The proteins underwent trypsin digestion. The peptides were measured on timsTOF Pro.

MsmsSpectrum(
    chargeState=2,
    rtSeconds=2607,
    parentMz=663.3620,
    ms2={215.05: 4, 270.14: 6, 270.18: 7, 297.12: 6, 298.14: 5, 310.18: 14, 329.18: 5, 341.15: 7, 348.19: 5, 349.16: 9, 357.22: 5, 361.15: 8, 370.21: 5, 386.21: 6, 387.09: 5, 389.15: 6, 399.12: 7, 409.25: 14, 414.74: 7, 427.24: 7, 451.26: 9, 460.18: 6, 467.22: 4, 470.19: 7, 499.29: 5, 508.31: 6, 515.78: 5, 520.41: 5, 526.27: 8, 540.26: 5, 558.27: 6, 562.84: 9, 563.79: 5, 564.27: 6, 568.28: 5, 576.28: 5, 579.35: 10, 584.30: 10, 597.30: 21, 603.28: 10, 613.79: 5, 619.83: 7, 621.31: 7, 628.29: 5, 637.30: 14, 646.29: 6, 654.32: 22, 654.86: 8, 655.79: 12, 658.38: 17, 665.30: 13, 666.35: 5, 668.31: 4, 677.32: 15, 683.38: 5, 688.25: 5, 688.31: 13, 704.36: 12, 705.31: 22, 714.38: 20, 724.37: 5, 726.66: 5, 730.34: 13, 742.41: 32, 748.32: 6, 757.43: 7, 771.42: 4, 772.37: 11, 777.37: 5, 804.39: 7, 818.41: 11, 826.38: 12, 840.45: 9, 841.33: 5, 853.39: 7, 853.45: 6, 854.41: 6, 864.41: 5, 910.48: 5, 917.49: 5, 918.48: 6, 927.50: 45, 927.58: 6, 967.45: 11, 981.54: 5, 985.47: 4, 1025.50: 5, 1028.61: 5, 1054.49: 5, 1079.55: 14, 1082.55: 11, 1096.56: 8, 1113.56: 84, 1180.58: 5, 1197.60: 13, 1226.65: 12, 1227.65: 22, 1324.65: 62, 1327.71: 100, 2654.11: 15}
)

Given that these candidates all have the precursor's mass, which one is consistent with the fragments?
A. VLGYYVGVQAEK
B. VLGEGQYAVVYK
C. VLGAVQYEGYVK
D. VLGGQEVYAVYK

B: VLGEGQYAVVYK.

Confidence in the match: 99%
Matched peaks: b3 = 270.18, y2 = 310.18, y3 = 409.25, y4 = 508.31, y5 = 579.35, b6 = 584.30, parent-17^2 = 654.86, b7-17 = 730.34, y6 = 742.41, b8 = 818.41, y7-17 = 853.45, y8-17 = 910.48, b9 = 917.49, y8 = 927.50, y10 = 1113.56, y11 = 1226.65